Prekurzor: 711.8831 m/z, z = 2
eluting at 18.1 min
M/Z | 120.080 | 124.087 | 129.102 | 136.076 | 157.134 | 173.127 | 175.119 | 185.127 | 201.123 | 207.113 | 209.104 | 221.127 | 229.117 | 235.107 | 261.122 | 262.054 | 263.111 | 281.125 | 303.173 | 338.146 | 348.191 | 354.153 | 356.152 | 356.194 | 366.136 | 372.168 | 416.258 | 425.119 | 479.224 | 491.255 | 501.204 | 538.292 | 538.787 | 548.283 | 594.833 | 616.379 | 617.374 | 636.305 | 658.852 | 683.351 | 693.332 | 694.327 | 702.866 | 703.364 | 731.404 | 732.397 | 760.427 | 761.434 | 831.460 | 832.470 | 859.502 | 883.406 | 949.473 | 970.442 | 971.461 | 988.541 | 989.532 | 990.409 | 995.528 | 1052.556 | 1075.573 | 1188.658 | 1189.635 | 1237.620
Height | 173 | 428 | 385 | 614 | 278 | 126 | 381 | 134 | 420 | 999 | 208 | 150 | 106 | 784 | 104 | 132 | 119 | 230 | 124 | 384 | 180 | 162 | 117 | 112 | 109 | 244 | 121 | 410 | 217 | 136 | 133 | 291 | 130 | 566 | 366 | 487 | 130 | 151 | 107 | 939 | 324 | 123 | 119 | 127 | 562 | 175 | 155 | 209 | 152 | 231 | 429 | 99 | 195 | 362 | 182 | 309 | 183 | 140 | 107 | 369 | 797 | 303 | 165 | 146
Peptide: SFLSEKDSLLQR
Confidence: 99%
Molecular formula: C62H103N17O21
Calculated monoisotopic mass: 1421.7514 Da
Mass error: +0.1 ppm
Explained intensity: 37%
Backbone bonds with an ion: 9 of 11
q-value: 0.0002
Neutral mass: 1421.752 Da
Fragment matches: immonium F (120.080); y1 (175.119); a2 (207.113); b2 (235.107); y2 (303.173); b3 (348.191); y3 (416.258); y9++ (538.292); y10++ (594.833); y5 (616.379); prec-NH3++ (703.364); y6 (731.404); y7 (859.502); y8 (988.541); y9 (1075.573); y10 (1188.658)

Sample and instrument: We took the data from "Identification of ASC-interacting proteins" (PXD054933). The sample was obtained from Mus musculus. enzyme=trypsin. The measurements used Q Exactive HF as the mass spectrometer and HCD for fragmentation.